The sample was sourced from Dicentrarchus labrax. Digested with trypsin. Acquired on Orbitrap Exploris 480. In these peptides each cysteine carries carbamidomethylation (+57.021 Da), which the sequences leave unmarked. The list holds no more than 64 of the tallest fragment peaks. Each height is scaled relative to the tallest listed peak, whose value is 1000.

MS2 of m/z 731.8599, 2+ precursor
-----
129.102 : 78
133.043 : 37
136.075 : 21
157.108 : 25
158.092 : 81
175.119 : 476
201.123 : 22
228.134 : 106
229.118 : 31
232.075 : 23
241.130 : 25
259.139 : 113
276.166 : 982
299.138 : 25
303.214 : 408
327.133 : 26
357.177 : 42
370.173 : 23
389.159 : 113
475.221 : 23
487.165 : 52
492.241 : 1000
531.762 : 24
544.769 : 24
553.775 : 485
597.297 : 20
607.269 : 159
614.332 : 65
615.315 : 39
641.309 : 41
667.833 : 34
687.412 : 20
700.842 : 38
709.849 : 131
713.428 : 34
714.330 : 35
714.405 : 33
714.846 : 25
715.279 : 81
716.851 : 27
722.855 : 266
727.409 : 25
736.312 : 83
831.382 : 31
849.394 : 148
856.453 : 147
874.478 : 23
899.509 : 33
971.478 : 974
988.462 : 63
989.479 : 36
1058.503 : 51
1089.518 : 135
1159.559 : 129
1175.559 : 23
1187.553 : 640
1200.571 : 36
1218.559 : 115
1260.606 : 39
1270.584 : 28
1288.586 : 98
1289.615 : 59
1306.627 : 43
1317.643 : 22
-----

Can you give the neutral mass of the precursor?
1461.705 Da. Working: subtract the proton mass 1.00728 from the m/z, then multiply by 2.

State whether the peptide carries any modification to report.
No, there is none to report.

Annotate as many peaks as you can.
175.119 = y1, 276.166 = y2, 492.241 = y4, 607.269 = y5, 736.312 = y6, 849.394 = y7, 553.775 = y9++, 667.833 = y11++, 228.134 = b3, 357.177 = b4, 727.409 = b7, 856.453 = b8, 971.478 = b9, 1058.503 = b10, 1187.553 = b11, 157.108 = y1-H2O, 158.092 = y1-NH3, 259.139 = y2-NH3, 831.382 = y7-H2O, 988.462 = y8-NH3, 1089.518 = y9-NH3, 544.769 = y9-H2O++, 1218.559 = y10-NH3, 597.297 = b6-NH3, 1270.584 = b12-H2O, 1159.559 = a11, 722.855 = prec-H2O++, 201.123 = int VE-CO, 229.118 = int VE

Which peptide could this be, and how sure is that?
GAVETRLEDSETR
Confidence: 99%
Lower-ranked matches: n/a

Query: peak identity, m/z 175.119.
m/z 175.119 = y1; the last residue (R), charge 1+.

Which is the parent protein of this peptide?
C1q domain-containing protein (LOC127363984, A0A8P4FZY9), residues 49 to 61.

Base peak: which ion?
At m/z 492.241 the ion is y4, which denotes the last 4 residues (SETR), charge 1+.

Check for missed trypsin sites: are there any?
1, located after R6.